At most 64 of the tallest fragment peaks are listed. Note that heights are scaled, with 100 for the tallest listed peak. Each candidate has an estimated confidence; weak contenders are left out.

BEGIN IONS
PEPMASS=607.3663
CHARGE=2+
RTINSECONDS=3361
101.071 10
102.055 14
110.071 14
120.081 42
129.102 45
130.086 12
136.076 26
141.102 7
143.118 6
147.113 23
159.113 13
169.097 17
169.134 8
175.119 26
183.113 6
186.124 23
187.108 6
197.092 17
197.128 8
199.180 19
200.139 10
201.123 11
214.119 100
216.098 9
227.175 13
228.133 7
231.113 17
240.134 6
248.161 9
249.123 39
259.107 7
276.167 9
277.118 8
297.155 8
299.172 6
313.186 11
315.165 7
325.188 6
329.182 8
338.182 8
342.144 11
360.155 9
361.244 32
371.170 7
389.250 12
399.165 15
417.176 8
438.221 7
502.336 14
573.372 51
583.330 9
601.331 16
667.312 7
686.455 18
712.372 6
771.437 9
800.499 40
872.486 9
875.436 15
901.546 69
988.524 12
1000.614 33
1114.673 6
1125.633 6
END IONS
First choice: VNVTNIAIITR
Chance of being right: 99%
Modified residues: none; Molecular formula: C53H96N16O16; Error: -0.8 ppm; Matched intensity: 50%; Cleavages seen: 9 of 10; From protein: Pre-mRNA-splicing factor CWC22 homolog (ncm, Q9VJ87); Location: 430-440; Taxon: Drosophila melanogaster; Neutral mass: 1212.718 Da; Stretches of unproven order: V1-N2
Assignments: 175.119 (y1), 183.113 (int. VT-18), 186.124 (a2), 197.092 (b2-17), 199.180 (int. II-28), 200.139 (int. NI-28), 201.123 (int. VT), 214.119 (b2), 216.098 (int. TN), 227.175 (int. II), 228.133 (int. NI), 276.167 (y2), 297.155 (int. NVT-18), 299.172 (int. NIA), 313.186 (b3), 315.165 (int. NVT), 329.182 (int. TNI), 389.250 (y3), 502.336 (y4), 573.372 (y5), 686.455 (y6), 800.499 (y7), 901.546 (y8), 1000.614 (y9)

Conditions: The sample material stems from Drosophila melanogaster. The digestion used trypsin. How were the spectra acquired? On Q Exactive, using HCD.